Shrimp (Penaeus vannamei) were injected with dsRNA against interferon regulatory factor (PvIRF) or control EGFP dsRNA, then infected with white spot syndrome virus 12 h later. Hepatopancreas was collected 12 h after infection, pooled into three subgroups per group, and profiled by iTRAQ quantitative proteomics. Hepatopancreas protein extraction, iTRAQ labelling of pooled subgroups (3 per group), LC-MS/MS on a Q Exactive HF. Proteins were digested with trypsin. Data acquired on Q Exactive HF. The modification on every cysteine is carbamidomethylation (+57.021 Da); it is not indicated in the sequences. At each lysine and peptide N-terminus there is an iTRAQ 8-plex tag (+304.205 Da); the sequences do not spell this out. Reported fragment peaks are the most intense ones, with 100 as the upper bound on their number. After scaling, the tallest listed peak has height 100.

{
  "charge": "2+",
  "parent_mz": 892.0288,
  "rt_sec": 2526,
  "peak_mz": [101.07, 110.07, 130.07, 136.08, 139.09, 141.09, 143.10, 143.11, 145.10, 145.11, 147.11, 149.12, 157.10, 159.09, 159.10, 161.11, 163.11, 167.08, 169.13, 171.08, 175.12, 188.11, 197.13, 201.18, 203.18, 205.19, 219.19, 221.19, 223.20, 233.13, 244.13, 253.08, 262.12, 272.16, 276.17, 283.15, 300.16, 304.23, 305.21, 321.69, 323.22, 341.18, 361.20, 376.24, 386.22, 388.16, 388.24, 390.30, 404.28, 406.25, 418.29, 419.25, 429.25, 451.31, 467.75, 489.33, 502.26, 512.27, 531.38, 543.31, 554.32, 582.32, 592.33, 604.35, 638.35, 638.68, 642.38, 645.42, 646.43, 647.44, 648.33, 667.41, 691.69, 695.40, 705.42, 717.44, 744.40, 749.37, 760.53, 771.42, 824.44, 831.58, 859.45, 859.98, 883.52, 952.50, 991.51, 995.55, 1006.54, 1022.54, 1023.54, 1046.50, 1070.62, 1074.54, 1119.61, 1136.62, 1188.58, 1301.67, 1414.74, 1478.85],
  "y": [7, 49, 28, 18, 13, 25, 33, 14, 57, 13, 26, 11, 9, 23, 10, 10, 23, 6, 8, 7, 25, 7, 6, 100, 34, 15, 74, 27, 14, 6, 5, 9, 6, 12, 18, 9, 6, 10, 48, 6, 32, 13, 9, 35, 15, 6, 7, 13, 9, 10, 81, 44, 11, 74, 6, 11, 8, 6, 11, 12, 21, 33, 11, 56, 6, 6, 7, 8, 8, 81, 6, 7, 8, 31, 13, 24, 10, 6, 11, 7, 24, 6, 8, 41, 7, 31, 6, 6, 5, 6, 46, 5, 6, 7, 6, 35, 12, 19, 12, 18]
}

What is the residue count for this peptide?
Residues: 10.

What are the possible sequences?
NYLEQALPVK
ID confidence: very high

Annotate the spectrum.
immonium Q = 101.07 | immonium Y = 136.08 | y1 = 451.31 | a2 = 554.32 | b2 = 582.32 | y3 = 647.44 | a3 = 667.41 | b3 = 695.40 | b4 = 824.44 | precursor-NH3(2+) = 883.52 | b5 = 952.50 | a6 = 995.55 | b6 = 1023.54 | b7-NH3 = 1119.61 | b7 = 1136.62

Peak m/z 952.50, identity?
The ion b5 gives the peak at m/z 952.50; it corresponds to the first 5 residues (NYLEQ), charge 1+.

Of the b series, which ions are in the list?
b2, b3, b4, b5, b6 and b7.

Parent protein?
Alpha2 macroglobulin isoform 2 (C7M84_007740, A0A423UAM4), residues 122 to 131.